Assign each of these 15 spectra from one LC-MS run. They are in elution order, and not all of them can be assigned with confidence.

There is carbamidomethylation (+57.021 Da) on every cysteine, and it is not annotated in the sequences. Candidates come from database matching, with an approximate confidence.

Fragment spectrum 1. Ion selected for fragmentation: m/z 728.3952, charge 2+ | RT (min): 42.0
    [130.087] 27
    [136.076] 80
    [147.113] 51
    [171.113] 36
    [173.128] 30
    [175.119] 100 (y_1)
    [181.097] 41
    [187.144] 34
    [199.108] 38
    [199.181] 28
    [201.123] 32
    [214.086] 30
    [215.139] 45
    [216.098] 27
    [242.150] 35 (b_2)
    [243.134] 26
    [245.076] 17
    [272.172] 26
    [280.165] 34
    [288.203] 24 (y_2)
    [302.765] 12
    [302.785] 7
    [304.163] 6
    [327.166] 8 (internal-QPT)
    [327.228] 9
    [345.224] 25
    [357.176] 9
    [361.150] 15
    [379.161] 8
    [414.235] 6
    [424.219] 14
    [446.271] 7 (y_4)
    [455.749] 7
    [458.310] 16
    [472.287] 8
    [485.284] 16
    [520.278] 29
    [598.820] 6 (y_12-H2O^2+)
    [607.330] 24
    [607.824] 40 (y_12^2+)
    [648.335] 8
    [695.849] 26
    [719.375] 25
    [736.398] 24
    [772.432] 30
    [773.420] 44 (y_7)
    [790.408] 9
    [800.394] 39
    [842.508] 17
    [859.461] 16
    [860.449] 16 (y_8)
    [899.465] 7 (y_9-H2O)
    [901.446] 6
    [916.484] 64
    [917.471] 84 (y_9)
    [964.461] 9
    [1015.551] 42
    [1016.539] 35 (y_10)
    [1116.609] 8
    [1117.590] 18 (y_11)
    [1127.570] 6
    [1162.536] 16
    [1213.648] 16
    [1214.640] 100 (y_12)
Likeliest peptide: LQPTVGSPTQ[Deamidated]GTIR - fairly confident
Precursor error: +2.0 ppm

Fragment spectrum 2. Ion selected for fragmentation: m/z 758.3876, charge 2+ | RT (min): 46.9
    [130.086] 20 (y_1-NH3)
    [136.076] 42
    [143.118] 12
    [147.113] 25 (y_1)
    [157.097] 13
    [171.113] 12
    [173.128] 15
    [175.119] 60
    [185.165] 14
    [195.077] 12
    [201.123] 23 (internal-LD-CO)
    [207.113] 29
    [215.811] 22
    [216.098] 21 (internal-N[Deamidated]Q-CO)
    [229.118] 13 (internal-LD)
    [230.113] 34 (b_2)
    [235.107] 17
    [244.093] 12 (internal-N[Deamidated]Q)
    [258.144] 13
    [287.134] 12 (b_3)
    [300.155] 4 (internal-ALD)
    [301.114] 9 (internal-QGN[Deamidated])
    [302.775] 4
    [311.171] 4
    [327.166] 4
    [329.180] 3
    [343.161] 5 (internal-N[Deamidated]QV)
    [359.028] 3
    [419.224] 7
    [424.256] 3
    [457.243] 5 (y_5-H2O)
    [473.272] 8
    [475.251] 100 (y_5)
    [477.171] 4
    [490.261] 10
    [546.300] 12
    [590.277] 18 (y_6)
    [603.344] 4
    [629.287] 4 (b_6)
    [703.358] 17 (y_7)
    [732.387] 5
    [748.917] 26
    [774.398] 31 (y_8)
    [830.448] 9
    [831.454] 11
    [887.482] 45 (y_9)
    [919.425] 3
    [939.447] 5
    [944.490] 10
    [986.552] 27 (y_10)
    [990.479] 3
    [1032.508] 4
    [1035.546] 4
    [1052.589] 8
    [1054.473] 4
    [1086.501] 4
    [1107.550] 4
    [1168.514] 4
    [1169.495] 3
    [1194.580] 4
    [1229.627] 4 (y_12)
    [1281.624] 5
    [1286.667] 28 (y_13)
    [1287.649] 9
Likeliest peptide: TQGN[Deamidated]QVLALDPSSGK - leaning; else TQGNQ[Deamidated]VLALDPSSGK - doubtful
Positional isomers that this scan does not fully resolve.

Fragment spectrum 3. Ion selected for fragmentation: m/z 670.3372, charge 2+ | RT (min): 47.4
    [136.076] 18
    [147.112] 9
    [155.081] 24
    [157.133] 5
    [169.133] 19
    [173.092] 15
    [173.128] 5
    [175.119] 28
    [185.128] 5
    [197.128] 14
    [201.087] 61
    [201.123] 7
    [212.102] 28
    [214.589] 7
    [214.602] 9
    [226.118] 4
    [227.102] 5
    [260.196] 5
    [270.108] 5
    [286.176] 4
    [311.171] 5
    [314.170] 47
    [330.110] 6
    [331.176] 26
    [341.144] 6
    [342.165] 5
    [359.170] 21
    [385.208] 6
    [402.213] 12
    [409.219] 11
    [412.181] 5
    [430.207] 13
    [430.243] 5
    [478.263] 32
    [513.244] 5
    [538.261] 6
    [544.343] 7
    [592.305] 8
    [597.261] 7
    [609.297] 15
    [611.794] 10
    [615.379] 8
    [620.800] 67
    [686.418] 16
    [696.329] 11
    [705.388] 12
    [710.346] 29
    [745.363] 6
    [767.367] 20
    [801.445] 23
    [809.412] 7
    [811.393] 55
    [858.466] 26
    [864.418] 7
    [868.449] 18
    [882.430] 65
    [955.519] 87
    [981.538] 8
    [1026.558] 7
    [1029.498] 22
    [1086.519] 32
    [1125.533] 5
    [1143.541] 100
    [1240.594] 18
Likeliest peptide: no reliable match

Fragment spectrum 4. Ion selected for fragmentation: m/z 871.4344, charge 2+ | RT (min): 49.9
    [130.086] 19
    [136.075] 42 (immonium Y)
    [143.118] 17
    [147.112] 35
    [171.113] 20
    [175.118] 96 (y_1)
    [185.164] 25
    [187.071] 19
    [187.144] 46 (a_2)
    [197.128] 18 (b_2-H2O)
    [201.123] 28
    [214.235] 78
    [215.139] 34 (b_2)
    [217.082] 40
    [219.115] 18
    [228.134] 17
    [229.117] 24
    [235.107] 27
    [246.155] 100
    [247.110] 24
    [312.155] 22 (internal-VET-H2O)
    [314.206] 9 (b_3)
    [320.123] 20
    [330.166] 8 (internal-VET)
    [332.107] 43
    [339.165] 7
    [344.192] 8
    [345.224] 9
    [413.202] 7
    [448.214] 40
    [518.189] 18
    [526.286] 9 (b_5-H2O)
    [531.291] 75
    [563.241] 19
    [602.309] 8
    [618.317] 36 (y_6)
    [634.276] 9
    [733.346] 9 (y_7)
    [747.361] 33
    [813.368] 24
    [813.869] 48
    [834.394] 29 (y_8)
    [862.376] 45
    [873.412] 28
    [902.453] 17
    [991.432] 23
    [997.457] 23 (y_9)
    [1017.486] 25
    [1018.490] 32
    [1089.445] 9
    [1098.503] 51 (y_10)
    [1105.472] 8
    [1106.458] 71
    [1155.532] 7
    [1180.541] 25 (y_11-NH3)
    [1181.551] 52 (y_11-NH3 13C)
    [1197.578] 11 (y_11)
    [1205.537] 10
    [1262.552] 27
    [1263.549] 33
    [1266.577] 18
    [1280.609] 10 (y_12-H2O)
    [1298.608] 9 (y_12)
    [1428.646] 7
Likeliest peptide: TIVETVTYTDGVETGR isolated at M+1 - confident

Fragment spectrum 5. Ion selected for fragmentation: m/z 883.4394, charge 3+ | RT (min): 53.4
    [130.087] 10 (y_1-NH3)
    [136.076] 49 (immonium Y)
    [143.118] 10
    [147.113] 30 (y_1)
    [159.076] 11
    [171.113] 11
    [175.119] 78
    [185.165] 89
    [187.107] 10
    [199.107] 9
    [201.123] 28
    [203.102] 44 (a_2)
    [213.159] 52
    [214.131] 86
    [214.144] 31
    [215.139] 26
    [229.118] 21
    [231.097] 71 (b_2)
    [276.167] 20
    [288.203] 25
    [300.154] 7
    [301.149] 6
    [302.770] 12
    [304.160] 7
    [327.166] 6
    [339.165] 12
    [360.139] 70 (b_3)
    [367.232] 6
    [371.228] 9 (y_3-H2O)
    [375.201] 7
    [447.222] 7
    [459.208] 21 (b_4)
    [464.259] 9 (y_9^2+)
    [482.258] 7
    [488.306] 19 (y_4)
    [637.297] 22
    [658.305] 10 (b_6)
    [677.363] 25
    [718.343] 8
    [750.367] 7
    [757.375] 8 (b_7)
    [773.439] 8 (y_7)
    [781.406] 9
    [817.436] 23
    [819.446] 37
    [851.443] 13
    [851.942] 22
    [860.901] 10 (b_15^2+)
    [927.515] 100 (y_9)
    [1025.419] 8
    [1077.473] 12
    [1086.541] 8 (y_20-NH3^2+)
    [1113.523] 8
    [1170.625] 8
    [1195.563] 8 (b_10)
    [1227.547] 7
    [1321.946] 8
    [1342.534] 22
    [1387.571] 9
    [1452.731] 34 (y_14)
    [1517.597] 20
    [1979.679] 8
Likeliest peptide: TEEVQAVYKM[Oxidation]PADNQPGDAVVELK isolated at M+1 - fairly confident

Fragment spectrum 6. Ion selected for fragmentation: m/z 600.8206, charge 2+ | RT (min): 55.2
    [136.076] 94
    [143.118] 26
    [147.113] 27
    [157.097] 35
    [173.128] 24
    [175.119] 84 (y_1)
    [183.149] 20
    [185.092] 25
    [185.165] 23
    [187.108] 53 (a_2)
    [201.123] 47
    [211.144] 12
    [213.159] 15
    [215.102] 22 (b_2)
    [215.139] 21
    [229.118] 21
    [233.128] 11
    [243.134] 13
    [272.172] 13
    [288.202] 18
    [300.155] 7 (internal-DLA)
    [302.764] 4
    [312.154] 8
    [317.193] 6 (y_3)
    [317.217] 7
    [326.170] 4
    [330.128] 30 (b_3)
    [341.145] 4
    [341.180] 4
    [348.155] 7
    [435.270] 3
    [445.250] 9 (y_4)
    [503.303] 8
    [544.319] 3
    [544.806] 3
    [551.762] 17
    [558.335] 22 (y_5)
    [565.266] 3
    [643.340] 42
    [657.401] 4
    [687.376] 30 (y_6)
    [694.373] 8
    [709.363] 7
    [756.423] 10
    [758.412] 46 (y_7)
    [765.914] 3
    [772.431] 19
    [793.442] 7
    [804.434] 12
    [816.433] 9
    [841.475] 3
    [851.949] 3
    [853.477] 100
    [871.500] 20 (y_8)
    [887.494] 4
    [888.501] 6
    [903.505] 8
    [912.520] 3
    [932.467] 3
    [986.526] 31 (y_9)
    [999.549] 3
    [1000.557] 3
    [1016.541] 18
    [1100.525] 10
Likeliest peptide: DVDLAQ[Deamidated]LQAAR - fairly confident
Precursor error: +10.0 ppm

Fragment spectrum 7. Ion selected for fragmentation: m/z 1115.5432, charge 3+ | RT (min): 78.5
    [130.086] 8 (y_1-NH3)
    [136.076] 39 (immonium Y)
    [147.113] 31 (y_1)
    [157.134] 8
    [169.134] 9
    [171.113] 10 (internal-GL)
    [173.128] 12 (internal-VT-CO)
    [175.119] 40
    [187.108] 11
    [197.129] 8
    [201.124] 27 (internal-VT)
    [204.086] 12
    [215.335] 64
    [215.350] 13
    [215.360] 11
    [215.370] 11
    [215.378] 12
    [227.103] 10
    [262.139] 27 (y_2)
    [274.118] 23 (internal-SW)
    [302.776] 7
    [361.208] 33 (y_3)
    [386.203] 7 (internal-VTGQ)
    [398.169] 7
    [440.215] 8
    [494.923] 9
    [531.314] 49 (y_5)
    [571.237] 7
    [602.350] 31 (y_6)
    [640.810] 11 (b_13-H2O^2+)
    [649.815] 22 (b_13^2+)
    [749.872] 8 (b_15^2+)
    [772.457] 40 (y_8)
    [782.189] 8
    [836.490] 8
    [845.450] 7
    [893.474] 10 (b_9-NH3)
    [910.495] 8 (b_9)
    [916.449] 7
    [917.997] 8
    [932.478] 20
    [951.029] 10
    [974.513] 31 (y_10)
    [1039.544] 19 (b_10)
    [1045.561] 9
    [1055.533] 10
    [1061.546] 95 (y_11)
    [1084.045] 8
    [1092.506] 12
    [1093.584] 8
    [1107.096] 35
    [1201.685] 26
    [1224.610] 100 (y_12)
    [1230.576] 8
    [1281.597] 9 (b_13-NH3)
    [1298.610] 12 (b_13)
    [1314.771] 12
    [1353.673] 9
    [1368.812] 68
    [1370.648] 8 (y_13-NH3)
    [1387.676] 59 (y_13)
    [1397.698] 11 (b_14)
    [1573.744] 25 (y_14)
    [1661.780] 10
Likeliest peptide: QDSPIKGAIESGDVTGQSWYYSSDGLAGIVDK isolated at M+1 - confident

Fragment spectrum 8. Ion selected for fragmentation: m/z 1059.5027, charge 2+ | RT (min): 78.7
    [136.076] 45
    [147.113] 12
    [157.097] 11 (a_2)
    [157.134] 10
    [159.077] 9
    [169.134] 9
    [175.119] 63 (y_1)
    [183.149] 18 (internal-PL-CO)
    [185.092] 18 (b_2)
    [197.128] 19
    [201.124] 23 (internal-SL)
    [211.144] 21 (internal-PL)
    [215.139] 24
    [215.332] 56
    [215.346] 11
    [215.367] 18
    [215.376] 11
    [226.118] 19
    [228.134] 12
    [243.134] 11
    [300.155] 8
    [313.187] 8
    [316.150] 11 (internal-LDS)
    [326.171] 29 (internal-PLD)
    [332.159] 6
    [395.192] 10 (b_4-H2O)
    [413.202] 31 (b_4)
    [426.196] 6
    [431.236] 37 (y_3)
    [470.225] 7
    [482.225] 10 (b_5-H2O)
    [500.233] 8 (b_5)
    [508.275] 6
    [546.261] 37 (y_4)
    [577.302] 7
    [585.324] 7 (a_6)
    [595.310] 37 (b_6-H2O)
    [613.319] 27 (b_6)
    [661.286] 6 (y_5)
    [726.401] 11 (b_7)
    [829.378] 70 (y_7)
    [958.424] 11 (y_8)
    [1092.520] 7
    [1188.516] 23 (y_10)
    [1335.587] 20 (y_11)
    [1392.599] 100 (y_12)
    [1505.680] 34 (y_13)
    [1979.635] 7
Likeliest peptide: SPLDSLIGFETEPAN[Deamidated]DQQR - confident
Precursor error: -0.2 ppm

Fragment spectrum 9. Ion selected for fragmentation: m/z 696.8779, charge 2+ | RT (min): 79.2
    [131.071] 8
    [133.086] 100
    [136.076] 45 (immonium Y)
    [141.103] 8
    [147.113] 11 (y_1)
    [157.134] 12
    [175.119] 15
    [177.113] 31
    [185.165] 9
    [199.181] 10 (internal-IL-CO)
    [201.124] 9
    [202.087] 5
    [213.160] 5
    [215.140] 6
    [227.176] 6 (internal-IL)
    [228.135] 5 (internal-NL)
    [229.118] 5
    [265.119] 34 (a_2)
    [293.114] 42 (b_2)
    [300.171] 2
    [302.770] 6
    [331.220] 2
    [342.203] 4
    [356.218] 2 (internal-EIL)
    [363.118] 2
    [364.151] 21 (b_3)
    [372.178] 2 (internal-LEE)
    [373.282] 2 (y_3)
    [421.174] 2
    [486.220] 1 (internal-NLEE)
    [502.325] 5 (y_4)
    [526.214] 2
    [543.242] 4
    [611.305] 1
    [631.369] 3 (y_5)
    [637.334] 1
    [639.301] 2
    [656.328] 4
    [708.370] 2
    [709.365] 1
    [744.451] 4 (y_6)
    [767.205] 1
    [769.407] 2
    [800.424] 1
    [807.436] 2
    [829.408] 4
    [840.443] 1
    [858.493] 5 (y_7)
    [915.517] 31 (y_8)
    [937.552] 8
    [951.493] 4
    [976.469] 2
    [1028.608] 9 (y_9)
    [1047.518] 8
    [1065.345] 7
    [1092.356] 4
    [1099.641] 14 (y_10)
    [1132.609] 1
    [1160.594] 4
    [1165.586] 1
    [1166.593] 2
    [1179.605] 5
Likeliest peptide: YEAIGNLEEILK isolated at M+1 - confident

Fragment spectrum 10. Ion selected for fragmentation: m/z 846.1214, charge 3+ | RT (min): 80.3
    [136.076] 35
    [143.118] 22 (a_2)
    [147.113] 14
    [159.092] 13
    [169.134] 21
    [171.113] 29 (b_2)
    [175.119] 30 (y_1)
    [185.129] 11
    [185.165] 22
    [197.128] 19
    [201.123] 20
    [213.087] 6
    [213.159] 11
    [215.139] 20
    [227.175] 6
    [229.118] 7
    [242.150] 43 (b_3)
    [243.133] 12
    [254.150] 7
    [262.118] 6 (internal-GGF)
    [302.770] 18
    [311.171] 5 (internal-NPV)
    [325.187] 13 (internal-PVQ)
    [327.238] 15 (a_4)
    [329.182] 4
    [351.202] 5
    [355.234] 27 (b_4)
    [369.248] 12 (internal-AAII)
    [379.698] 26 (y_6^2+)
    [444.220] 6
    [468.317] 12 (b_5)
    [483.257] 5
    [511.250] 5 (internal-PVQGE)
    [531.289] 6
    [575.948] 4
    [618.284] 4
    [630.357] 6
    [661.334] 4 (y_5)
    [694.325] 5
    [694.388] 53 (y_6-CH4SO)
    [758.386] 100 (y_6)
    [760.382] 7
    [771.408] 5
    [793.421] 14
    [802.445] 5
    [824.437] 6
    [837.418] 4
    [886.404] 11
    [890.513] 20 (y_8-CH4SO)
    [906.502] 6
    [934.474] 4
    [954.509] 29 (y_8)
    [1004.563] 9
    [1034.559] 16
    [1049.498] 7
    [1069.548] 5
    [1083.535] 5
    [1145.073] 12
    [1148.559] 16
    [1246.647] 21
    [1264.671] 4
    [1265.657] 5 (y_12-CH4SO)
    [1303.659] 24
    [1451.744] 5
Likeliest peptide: VAAIIVEPVQGEGGFNPVPPELM[Oxidation]R isolated at M+1 - tentative; else VAAIIVEPVQGEGGFNPVPP[Oxidation]ELMR isolated at M+1 - doubtful; else VAAIIVEPVQGEGGFN[Deamidated]PVPPELM[Oxidation]R - doubtful

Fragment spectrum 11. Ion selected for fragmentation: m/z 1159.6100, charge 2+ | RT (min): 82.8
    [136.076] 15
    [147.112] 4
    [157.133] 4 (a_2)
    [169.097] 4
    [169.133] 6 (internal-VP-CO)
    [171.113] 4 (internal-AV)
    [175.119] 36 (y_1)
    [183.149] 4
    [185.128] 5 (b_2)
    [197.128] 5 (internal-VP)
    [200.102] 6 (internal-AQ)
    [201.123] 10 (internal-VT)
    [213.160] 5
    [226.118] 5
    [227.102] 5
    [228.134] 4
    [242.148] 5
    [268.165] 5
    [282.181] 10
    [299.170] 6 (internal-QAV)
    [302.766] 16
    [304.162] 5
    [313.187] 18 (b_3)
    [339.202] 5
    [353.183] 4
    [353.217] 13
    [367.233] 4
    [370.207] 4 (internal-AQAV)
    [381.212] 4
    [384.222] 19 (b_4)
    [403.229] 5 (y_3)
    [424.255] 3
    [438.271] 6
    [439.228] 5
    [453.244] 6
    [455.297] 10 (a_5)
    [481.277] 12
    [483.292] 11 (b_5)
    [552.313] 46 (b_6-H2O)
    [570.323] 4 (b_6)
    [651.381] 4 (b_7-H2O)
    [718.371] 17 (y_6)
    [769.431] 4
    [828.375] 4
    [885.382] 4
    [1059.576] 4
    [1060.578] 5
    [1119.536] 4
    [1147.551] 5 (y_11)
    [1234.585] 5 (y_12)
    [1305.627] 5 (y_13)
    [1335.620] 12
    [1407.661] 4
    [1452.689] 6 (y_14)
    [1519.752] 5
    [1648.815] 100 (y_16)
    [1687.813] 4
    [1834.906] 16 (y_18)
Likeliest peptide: LAQAVSVPVFASGGVTDLSDIDR isolated at M+1 - confident

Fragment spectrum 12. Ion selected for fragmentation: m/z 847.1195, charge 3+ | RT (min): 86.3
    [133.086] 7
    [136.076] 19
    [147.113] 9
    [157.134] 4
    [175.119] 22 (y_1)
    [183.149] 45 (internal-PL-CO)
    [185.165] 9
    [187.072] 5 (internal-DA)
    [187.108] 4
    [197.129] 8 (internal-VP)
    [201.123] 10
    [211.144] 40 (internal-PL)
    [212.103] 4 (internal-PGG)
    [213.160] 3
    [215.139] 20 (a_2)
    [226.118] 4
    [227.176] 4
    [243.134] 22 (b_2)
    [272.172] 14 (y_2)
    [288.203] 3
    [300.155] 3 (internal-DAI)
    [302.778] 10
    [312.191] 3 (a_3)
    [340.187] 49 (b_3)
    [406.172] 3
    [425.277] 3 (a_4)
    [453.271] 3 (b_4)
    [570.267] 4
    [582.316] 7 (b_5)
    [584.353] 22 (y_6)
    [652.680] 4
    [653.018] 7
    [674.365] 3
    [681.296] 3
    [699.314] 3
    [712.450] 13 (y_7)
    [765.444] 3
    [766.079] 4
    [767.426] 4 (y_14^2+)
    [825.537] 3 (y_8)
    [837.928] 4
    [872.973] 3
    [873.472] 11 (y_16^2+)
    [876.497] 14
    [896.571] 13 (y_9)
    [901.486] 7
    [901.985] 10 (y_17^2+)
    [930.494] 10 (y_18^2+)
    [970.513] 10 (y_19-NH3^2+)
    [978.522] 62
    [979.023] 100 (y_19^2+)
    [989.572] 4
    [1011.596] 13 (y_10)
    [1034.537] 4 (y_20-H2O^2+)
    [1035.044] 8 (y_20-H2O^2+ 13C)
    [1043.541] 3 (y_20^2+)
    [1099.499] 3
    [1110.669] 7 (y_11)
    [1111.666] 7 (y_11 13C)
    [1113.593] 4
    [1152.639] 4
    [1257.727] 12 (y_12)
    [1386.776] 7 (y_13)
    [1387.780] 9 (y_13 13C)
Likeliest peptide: LEPLEPGGPN[Deamidated]FEFVDAIKGGVVPR isolated at M+1 - tentative; else LEPLEPGGPNFEFVDAIKGGVVPR isolated at M+2 - tentative
Deamidation and a 13C precursor both add about 1 Da.

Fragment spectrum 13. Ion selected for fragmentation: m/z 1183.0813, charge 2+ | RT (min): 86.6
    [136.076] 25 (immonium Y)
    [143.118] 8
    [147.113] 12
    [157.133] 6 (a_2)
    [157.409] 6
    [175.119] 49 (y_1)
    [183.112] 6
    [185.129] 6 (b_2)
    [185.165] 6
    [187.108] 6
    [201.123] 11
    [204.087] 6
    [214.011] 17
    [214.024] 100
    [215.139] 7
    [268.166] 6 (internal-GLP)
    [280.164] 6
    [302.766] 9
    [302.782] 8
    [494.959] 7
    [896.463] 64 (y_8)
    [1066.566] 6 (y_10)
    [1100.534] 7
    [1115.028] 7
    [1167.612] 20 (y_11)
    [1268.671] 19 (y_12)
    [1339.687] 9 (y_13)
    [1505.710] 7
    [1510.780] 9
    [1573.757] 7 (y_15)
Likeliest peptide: LAACFLDSM[Oxidation]ATTGLPSFGYGIR isolated at M+1 - fairly confident

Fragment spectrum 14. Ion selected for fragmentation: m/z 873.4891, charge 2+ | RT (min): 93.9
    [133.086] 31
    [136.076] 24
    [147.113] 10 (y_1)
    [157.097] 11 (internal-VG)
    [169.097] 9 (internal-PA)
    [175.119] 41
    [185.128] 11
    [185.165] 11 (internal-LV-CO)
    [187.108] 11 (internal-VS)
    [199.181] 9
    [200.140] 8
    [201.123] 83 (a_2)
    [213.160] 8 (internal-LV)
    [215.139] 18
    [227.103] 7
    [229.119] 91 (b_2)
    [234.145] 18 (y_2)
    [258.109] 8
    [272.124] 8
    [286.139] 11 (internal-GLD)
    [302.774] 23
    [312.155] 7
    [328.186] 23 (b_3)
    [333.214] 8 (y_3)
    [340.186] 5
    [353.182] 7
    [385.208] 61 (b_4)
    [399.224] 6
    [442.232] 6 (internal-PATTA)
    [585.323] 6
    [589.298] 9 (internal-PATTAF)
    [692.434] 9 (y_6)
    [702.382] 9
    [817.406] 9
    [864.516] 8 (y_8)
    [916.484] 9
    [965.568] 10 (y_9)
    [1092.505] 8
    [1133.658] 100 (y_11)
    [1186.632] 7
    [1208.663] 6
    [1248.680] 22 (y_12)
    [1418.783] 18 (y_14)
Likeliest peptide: N[Deamidated]LVGLDPATTAFLVVSK - fairly confident
Precursor error: +1.5 ppm

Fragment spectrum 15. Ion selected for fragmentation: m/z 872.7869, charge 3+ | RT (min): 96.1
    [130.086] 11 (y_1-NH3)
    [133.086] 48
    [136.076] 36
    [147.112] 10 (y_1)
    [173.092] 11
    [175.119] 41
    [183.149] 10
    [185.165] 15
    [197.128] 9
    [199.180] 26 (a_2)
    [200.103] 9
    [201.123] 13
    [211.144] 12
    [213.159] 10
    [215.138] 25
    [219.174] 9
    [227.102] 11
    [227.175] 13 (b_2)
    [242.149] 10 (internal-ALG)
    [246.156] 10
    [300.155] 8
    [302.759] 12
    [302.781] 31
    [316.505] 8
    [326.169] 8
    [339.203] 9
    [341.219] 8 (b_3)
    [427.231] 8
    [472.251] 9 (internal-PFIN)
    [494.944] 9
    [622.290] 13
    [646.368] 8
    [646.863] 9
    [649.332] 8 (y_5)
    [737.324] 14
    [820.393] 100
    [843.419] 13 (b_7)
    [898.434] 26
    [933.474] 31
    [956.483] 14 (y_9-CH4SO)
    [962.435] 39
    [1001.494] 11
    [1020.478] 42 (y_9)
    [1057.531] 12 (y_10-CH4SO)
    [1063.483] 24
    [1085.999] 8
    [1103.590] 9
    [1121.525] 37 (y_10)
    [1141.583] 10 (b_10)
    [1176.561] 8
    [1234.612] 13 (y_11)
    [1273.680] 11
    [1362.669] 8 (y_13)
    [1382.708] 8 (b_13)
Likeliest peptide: LLNEEPFINALGALTGN[Deamidated]QAM[Oxidation]QQVK - tentative; else LLNEEPFINALGALTGNQ[Deamidated]AM[Oxidation]QQVK - doubtful
Positional isomers that this scan does not fully resolve.

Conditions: Proteins were proteolysed with trypsin. Instrument for these spectra: Q Exactive.